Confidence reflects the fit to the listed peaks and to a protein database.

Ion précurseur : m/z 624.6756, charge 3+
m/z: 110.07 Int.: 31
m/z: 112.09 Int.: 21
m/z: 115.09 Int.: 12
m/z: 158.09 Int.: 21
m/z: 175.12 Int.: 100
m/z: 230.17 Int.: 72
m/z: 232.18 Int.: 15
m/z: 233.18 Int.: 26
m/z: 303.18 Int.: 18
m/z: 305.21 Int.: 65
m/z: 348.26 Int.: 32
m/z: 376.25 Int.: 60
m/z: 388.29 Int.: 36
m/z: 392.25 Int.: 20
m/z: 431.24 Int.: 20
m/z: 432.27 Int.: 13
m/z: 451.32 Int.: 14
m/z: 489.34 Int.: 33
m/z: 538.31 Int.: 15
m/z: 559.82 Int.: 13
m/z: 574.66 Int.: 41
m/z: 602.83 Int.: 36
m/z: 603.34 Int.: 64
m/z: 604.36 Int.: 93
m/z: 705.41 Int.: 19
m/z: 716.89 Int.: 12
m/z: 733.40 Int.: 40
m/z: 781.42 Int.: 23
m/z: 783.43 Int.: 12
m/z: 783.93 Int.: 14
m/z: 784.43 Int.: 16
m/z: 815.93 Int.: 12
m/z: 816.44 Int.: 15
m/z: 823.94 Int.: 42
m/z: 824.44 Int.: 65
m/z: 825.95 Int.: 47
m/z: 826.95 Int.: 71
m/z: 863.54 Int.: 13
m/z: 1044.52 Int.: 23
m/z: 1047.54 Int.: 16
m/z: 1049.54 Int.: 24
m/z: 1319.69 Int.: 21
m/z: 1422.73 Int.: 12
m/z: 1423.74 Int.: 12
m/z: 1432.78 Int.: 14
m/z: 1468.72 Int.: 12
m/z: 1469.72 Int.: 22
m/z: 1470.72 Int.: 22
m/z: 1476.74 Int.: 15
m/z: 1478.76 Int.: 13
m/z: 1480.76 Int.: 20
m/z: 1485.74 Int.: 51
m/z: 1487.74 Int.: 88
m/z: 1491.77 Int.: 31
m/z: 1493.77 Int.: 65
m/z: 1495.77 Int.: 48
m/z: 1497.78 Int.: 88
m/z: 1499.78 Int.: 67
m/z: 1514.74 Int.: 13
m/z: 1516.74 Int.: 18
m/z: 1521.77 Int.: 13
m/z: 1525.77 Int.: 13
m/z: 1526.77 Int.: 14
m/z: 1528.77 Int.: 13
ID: [+304.2071]-ALDEM[+15.9949]EK[+304.2071]QQR
Estimated probability: 99%
Elemental formula: C66[13C]14H136N18[15N]4O26S | Calculated monoisotopic mass: 1871.0068 Da | Precursor error: -1.0 ppm | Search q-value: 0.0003 | Taxon: Homo sapiens | Order not shown by the fragments: M5-E6
Fragment ions: 175.12 y1 | 604.36 b3 | 305.21 whole tag | 603.34 precursor-CH4SO^3+ | 376.25 b1 | 733.40 b4 | 489.34 b2 | 348.26 a1 | 112.09 imm R-NH3 | 1319.69 y8-CH4SO | 158.09 y1-NH3 | 431.24 y3 | 705.41 a4 | 303.18 y2 | 816.44 b5-CH4SO | 1432.78 y9-CH4SO | 432.27 y4^2+ | 863.54 y4 | 1478.76 y9-H2O

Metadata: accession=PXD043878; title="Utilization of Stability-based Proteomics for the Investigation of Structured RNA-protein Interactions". Sample origin: Homo sapiens. Conditions of this sample: strain: LNCaP; material: nuclear lysate. Digest: trypsin. Note that the data were acquired on Orbitrap Exploris 480 with HCD fragmentation.